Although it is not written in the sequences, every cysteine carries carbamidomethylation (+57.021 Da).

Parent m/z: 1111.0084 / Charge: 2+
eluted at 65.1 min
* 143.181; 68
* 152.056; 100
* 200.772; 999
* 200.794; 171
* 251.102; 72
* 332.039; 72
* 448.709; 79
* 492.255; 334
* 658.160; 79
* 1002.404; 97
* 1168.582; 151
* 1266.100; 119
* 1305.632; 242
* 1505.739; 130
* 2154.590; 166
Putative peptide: DYSGFFAQHALNNTYPGYR, probability 60%
Measured neutral mass: 2220.002 Da
Peak identities:
* 143.181; 68 unassigned
* 152.056; 100 unassigned
* 200.772; 999 unassigned
* 200.794; 171 unassigned
* 251.102; 72 a2
* 332.039; 72 unassigned
* 448.709; 79 unassigned
* 492.255; 334 y4
* 658.160; 79 unassigned
* 1002.404; 97 unassigned
* 1168.582; 151 y10
* 1266.100; 119 unassigned
* 1305.632; 242 y11
* 1505.739; 130 unassigned
* 2154.590; 166 unassigned

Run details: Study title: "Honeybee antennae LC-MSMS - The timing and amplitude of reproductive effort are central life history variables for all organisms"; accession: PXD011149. Sample species: Apis mellifera. The study asks why honey bees selected for royal jelly production raise far more queens, focusing on sensory differences in nurse bees. Antennal proteomes of nurse bees from unselected Italian bees and royal jelly bees (3 colonies each) were compared by label-free quantification. Digestion of the proteins employed trypsin. Mass spectrometer: Q Exactive.